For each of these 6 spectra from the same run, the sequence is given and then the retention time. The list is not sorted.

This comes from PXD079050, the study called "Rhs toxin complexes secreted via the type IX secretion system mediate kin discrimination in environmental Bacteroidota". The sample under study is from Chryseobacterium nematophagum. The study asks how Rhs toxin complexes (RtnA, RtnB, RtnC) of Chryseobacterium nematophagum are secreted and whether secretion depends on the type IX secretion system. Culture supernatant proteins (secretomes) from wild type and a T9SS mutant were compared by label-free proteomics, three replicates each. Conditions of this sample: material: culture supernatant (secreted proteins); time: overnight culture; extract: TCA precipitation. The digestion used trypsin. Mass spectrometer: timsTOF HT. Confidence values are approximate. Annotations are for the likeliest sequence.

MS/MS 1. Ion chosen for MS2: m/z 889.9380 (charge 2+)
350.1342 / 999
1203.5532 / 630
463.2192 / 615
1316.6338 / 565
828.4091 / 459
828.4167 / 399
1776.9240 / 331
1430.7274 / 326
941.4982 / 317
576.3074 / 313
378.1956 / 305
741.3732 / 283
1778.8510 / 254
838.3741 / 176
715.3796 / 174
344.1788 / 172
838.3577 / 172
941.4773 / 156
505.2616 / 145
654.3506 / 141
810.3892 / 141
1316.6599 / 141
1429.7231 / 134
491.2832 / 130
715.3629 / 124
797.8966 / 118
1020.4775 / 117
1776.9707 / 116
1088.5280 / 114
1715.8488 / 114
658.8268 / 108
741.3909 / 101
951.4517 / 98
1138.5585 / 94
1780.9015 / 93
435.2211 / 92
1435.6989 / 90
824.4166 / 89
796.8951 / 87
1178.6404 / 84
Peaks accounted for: {"378.1956": "y4", "491.2832": "y5 +L", "654.3506": "y6 +Y", "741.3732": "y7 +S", "828.4091": "y8 +S", "941.4982": "y9 +L", "1088.5280": "y10 +M(+15.99)", "1203.5532": "y11 +D", "1316.6338": "y12 +L", "658.8268": "y12^2", "1429.7231": "y13 +I", "715.3629": "y13^2", "796.8951": "y14^2 +Y", "350.1342": "b3 +DAY", "463.2192": "b4 +I", "576.3074": "b5 +L", "838.3577": "b7 +DM(+15.99)", "951.4517": "b8 +L", "810.3892": "y8-18", "1020.4775": "b9-18", "435.2211": "a4", "1778.8510": "precursor", "505.2616": "int(YILD)"}
Peptide call: DAYILDM(+15.99)LSSYLSSGK
ID confidence: 0.99
tR = 62.2 min

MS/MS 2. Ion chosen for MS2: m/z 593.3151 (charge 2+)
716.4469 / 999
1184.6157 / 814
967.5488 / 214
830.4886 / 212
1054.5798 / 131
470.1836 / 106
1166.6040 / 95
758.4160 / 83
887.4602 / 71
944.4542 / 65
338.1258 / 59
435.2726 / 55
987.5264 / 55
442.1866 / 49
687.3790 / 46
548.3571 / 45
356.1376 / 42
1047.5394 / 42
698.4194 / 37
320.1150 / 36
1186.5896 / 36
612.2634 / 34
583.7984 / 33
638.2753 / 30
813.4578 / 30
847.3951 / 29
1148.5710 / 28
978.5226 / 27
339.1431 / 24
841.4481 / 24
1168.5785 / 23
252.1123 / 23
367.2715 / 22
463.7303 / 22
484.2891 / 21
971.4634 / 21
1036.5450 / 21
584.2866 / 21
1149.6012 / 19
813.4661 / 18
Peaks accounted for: {"435.2726": "y3 +LFR", "548.3571": "y4 +I", "716.4469": "y6 +PA", "830.4886": "y7 +N", "967.5488": "y8 +H", "1054.5798": "y9 +S", "356.1376": "b3 +MSH", "470.1836": "b4 +N", "638.2753": "b6 +PA", "813.4578": "y7-17", "338.1258": "b3-18", "442.1866": "a4", "339.1431": "int(SHN)"}
Peptide call: MSHNPAILFR
ID confidence: 0.95
tR = 32.0 min

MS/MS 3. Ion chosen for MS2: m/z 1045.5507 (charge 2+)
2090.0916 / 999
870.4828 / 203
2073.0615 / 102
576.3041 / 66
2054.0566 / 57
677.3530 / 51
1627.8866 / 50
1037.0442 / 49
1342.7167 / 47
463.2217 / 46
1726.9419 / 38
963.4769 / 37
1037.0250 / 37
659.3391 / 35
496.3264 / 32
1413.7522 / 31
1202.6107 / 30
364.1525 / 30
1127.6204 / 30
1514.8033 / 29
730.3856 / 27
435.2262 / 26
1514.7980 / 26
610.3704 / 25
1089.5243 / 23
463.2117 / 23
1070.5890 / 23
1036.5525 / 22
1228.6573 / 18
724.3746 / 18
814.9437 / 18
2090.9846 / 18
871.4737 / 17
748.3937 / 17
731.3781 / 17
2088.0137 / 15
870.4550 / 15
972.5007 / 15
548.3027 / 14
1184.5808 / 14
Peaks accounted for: {"496.3264": "y4", "610.3704": "y5 +N", "870.4828": "y7 +PY", "1070.5890": "y9 +SI", "1127.6204": "y10 +G", "1228.6573": "y11 +T", "1342.7167": "y12 +N", "1413.7522": "y13 +A", "1514.7980": "y14 +T", "1627.8866": "y15 +L", "1726.9419": "y16 +V", "364.1525": "b3 +EAY", "463.2217": "b4 +V", "576.3041": "b5 +L", "677.3530": "b6 +T", "748.3937": "b7 +A", "963.4769": "b9 +NT", "972.5007": "b18^2", "659.3391": "b6-18", "730.3856": "b7-18", "1089.5243": "b11-18", "1202.6107": "b12-18", "435.2262": "a4", "1036.5525": "precursor-18^2", "1037.0442": "precursor-17^2", "2090.0916": "precursor"}
Peptide call: EAYVLTANTGSIPYNHVIK
ID confidence: 0.99
tR = 39.7 min

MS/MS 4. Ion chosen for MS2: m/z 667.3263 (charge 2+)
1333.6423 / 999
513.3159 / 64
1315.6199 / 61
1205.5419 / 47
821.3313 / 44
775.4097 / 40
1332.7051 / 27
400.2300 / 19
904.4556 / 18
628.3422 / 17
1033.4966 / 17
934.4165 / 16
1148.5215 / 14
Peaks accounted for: {"400.2300": "y3 +PQR", "513.3159": "y4 +L", "628.3422": "y5 +D", "775.4097": "y6 +F", "904.4556": "y7 +E", "1033.4966": "y8 +E", "1148.5215": "y9 +D", "1205.5419": "y10 +G", "821.3313": "b7", "934.4165": "b8 +L", "1333.6423": "precursor"}
Peptide call: KGDEEFDLPQR
ID confidence: 0.99
tR = 27.6 min

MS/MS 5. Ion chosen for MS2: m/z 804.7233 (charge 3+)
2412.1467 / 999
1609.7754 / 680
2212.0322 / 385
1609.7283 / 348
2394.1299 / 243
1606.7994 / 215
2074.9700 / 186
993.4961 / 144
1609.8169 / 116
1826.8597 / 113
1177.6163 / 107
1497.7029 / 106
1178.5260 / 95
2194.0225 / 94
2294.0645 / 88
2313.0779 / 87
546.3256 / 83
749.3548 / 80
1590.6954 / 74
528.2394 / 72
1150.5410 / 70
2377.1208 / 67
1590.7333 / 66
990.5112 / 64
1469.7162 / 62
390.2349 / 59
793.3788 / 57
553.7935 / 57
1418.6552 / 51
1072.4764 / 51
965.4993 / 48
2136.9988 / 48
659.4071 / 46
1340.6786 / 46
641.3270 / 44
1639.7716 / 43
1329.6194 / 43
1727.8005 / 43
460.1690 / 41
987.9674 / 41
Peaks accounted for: {"528.2394": "y4", "641.3270": "y5 +I", "1072.4764": "y9", "1727.8005": "y15", "1826.8597": "y16 +V", "2074.9700": "y18 +TF", "2212.0322": "y19 +H", "2313.0779": "y20 +T", "993.4961": "b9", "553.7935": "b10^2 +L", "1177.6163": "b11 +A", "1340.6786": "b12 +Y", "1469.7162": "b13 +E", "2136.9988": "b19", "2194.0225": "y19-18", "965.4993": "a9", "2412.1467": "precursor"}
Peptide call: VTHTFVNGHLAYENGMIHDEK
ID confidence: 0.99
tR = 29.8 min

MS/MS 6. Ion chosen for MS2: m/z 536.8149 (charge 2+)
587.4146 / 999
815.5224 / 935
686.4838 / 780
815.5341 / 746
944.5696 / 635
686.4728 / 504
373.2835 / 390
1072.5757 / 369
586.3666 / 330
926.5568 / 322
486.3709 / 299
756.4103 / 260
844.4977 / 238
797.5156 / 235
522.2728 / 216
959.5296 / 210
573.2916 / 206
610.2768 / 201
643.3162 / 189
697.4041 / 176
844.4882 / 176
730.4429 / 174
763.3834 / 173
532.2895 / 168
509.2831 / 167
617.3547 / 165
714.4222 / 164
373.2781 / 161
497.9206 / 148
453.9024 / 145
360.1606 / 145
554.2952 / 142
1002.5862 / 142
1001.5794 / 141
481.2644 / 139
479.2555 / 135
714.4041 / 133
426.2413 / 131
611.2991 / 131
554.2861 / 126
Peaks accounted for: {"373.2835": "y3 +ILK", "486.3709": "y4 +I", "587.4146": "y5 +T", "686.4838": "y6 +V", "815.5224": "y7 +E", "944.5696": "y8 +E", "1001.5794": "y9 +G", "797.5156": "y7-18", "926.5568": "y8-18", "1002.5862": "y9 iso1"}
Peptide call: AGEEVTIILK
ID confidence: 0.99
tR = 38.1 min